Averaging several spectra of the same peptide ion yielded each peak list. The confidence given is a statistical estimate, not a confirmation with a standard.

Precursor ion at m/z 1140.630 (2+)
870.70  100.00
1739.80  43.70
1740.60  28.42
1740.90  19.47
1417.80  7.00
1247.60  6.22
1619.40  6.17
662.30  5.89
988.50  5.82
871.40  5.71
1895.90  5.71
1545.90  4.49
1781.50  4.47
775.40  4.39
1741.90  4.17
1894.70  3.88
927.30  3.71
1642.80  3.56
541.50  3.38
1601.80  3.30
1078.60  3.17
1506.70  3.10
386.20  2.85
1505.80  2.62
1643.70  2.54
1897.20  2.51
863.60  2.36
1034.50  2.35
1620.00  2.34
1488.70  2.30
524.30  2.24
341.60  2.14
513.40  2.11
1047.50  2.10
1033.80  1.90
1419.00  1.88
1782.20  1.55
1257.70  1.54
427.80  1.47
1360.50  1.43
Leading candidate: LSLNIPPGAGIC[Carbamidomethyl]VNVIYINPR 0.99
Molecular formula: C103H170N28O28S
Monoisotopic mass: 2279.2460 Da
Matched intensity: 63%
Backbone bonds with an ion: 9 of 20
Source protein: Fatty acid synthase subunit beta (fas1, Q9UUG0)
Taxon: Schizosaccharomyces pombe
Residues whose order the peaks leave open: L1-I5, G8-A9, G10-I11, C12-V13, N14-V15, Y17-I18, N19-R21
Peaks accounted for: y3 = 386.20, a5 = 513.40, b5-NH3 = 524.30, y5 = 662.30, b9 = 863.60, y16^2 = 870.70, y8 = 988.50, y10 = 1247.60, y12 = 1417.80, y12 M+1 = 1419.00, b15 = 1505.80, y14 = 1545.90, b16-NH3 = 1601.80, y15 = 1642.80, y15 M+1 = 1643.70, y16 = 1739.80

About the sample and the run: Sampled organism(s): Schizosaccharomyces pombe. Acquired with CID fragmentation. Expect fragment mass errors of up to 0.5 m/z.